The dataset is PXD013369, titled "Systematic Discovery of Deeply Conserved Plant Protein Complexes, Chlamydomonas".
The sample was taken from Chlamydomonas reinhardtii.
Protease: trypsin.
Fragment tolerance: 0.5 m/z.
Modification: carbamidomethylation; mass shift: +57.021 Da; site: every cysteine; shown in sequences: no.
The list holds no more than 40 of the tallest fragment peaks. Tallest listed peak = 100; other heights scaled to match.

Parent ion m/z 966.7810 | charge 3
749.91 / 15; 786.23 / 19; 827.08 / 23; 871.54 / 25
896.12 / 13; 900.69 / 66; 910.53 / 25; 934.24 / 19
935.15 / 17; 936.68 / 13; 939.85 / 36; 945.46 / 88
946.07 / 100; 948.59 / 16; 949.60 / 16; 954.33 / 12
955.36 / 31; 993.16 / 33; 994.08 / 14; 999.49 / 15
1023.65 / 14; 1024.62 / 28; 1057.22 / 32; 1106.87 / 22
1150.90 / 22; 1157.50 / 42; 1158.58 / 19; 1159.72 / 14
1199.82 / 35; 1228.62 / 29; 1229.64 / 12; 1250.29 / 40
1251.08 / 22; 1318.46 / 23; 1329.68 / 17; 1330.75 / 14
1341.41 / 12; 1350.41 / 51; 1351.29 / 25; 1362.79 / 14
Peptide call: AQAETGEVKGHYLNATAGTCEEM[+15.9949]MKR
Chance of being right: 50%
Close rivals: AQAETGEVKGHYLNATAGTCEEMM[+15.9949]KR, 45%
The peaks do not settle the modification site.
Protein match: Ribulose bisphosphate carboxylase large chain (rbcL, P00877)
Taxon: Chlamydomonas reinhardtii
Explained peaks, taking the likeliest candidate:
749.91 / 15 "b14^2"; 786.23 / 19 "b8"; 827.08 / 23 "b16-18^2"; 871.54 / 25 "b17^2"
896.12 / 13 "y15^2"; 900.69 / 66 "?"; 910.53 / 25 "?"; 934.24 / 19 "?"
935.15 / 17 "?"; 936.68 / 13 "?"; 939.85 / 36 "?"; 945.46 / 88 "?"
946.07 / 100 "?"; 948.59 / 16 "?"; 949.60 / 16 "?"; 954.33 / 12 "?"
955.36 / 31 "?"; 993.16 / 33 "y17^2"; 994.08 / 14 "?"; 999.49 / 15 "y7"
1023.65 / 14 "?"; 1024.62 / 28 "?"; 1057.22 / 32 "y18^2"; 1106.87 / 22 "y19^2"
1150.90 / 22 "?"; 1157.50 / 42 "y9"; 1158.58 / 19 "y9+i"; 1159.72 / 14 "?"
1199.82 / 35 "y21^2"; 1228.62 / 29 "y10"; 1229.64 / 12 "y10+i"; 1250.29 / 40 "y22^2"
1251.08 / 22 "?"; 1318.46 / 23 "?"; 1329.68 / 17 "y11"; 1330.75 / 14 "y11+i"
1341.41 / 12 "?"; 1350.41 / 51 "y24^2"; 1351.29 / 25 "?"; 1362.79 / 14 "b25^2"